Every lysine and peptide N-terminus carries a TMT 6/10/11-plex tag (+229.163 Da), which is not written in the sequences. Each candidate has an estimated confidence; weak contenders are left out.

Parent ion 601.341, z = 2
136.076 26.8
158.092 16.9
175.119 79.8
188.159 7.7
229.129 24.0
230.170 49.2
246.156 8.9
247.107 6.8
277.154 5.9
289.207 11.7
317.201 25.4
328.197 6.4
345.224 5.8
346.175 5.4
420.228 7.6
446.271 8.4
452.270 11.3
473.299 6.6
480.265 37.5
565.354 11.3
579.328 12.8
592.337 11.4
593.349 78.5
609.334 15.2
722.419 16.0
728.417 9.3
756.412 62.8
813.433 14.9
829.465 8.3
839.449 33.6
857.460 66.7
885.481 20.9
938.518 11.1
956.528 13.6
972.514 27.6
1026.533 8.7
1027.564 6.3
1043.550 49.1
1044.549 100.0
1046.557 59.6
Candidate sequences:
- SYLYTVAR (confidence 0.99)
Modifications: only the fixed ones; Matched intensity: 69%; Bonds covered: 7 of 7; From protein: Isovaleryl-CoA dehydrogenase, mitochondrial (Ivd, Q9VSL9); Position in protein: 335-342; Protein's organism: Drosophila melanogaster; Residues whose order the peaks leave open: none
Assignments:
136.076 26.8 = Y immonium
158.092 16.9 = y1-NH3
175.119 79.8 = y1
188.159 7.7 = ?
229.129 24.0 = y2-NH3
230.170 49.2 = cleaved tag
246.156 8.9 = y2
247.107 6.8 = ?
277.154 5.9 = int. YL
289.207 11.7 = a1
317.201 25.4 = b1
328.197 6.4 = y3-NH3
345.224 5.8 = y3
346.175 5.4 = ?
420.228 7.6 = ?
446.271 8.4 = y4
452.270 11.3 = a2
473.299 6.6 = ?
480.265 37.5 = b2
565.354 11.3 = a3
579.328 12.8 = ?
592.337 11.4 = precursor-H2O++
593.349 78.5 = b3
609.334 15.2 = y5
722.419 16.0 = y6
728.417 9.3 = a4
756.412 62.8 = b4
813.433 14.9 = ?
829.465 8.3 = a5
839.449 33.6 = b5-H2O
857.460 66.7 = b5
885.481 20.9 = y7
938.518 11.1 = b6-H2O
956.528 13.6 = b6
972.514 27.6 = ?
1026.533 8.7 = ?
1027.564 6.3 = b7
1043.550 49.1 = ?
1044.549 100.0 = ?
1046.557 59.6 = ?

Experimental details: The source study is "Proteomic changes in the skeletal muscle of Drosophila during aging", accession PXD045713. Organism(s): Drosophila melanogaster. Digestion of the proteins employed trypsin. Measured on Orbitrap Fusion (HCD).